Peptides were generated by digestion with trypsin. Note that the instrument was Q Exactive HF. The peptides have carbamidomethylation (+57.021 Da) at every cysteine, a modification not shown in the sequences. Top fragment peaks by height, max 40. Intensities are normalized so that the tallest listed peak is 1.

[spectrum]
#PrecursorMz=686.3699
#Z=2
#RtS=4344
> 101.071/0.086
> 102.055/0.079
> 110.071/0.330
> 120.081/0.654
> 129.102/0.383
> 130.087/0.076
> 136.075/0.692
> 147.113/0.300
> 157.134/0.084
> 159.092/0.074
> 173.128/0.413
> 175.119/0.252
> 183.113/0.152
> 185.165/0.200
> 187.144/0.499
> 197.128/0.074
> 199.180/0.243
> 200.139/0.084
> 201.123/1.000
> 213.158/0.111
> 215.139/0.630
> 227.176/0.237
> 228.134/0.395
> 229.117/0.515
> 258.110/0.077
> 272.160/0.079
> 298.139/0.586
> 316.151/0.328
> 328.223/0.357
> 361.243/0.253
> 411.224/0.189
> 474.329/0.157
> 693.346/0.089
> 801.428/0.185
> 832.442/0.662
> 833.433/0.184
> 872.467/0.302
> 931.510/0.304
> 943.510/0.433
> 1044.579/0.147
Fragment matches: 147.11 [y1 +K], 361.24 [y3 +TI], 474.33 [y4 +I], 801.43 [y7 +DPD], 872.47 [y8 +A], 943.51 [y9 +A], 229.12 [b2 +DL], 316.15 [b3 +S], 129.10 [y1-H2O], 130.09 [y1-NH3], 298.14 [b3-H2O], 411.22 [b4-H2O], 201.12 [a2], 258.11 [internal AAD], 272.16 [internal SLA], 328.22 [internal ITI]
Call: DLSLAADPDITIK
Estimated probability: 99%
Alternative assignments: none close
Elemental formula: C60H102N14O22
Intensity explained: 44%
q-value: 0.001
Measured neutral mass: 1370.725 Da
Order not shown by the fragments: D1-L2, D7-D9, T11-I12